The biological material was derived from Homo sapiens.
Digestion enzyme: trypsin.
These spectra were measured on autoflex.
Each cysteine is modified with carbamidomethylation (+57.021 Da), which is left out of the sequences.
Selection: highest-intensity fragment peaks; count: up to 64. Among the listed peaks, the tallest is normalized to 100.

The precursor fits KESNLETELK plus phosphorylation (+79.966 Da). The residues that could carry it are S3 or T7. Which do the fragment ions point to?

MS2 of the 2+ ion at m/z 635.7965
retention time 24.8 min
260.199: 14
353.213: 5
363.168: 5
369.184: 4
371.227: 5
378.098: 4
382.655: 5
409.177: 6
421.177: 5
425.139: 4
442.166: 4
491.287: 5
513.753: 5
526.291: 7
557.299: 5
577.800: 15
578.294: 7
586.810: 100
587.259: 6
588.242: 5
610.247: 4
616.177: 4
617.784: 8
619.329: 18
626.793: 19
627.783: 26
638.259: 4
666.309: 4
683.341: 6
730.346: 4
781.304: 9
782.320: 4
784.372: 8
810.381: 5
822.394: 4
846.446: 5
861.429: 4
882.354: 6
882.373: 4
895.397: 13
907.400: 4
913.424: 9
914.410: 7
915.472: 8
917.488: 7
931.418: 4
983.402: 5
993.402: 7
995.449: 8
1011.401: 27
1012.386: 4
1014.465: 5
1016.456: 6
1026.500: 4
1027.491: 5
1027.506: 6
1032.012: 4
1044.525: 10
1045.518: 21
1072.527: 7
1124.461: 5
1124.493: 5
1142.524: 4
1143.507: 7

Putting the modification on S3 matches y5 at 619.329, b6 at 781.304 and y7 at 846.446; putting it on T7 does not. The peptide is KES(ph)NLETELK, with the modification on S3.

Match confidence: 0.99
Fragment ions: 260.20: y2, 619.33: y5, 846.45: y7, 425.14: b3, 781.30: b6, 882.35: b7, 1011.40: b8, 1124.49: b9, 371.23: y3-H2O, 915.47: y8-H3PO4, 995.45: y8-H2O, 1044.53: y9-H3PO4, 683.34: b6-H3PO4, 784.37: b7-H3PO4, 913.42: b8-H3PO4, 993.40: b8-H2O, 1026.50: b9-H3PO4, 513.75: b9-H3PO4^2+, 983.40: a8, 586.81: precursor-H3PO4^2+, 626.79: precursor-H2O^2+, 1027.51: b9-H3PO4 isotope